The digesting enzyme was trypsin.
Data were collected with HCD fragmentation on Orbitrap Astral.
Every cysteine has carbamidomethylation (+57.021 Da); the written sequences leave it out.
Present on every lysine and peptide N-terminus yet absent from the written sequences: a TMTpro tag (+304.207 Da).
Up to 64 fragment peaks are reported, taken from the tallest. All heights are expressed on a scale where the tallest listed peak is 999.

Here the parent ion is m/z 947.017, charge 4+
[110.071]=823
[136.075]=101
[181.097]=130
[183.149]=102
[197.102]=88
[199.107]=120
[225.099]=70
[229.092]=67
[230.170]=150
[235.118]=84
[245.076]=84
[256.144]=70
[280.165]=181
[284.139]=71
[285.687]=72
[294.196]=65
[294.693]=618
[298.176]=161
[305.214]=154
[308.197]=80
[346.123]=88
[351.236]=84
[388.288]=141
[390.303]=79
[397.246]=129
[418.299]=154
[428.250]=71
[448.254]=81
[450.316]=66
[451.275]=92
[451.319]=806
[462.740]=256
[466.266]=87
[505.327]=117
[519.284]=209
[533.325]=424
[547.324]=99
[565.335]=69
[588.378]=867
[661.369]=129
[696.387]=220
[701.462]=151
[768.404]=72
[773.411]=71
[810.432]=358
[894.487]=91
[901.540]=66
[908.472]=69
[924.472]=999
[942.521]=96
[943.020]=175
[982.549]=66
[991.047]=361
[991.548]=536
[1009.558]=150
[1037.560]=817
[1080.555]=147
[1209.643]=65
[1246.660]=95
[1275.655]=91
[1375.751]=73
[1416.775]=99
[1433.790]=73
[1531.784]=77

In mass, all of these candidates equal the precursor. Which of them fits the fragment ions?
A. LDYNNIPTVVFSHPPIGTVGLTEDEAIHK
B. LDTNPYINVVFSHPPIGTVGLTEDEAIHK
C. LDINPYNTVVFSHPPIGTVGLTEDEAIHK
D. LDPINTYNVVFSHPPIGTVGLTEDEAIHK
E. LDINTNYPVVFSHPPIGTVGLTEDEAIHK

(A)
Matching b and y ions: 18 for A, 14 for B, 14 for C, 14 for D and 14 for E.

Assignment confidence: 99%
Explained peaks: 451.32 is y1 | 588.38 is y2 | 294.69 is y2^2+ | 701.46 is y3 | 351.24 is y3^2+ | 901.54 is y5 | 451.28 is y5^2+ | 1246.66 is y8 | 1416.78 is y10 | 942.52 is y15^2+ | 991.05 is y16^2+ | 418.30 is b1 | 533.33 is b2 | 696.39 is b3 | 810.43 is b4 | 924.47 is b5 | 1037.56 is b6 | 1433.79 is b10 | 390.30 is a1 | 505.33 is a2 | 1009.56 is a6 | 181.10 is internal-PT-18 | 197.10 is internal-SH-28 | 199.11 is internal-PT | 225.10 is internal-SH | 229.09 is internal-NN | 235.12 is internal-HP | 245.08 is internal-ED | 280.17 is internal-PTV-18 | 298.18 is internal-PTV | 308.20 is internal-PPI | 346.12 is internal-TED | 397.25 is internal-PTVV | 466.27 is internal-PPIGT | 565.34 is internal-PPIGTV | 110.07 is immonium H | 136.08 is immonium Y | 305.21 is whole tag | 943.02 is y15^2+ iso1 | 991.55 is y16^2+ iso1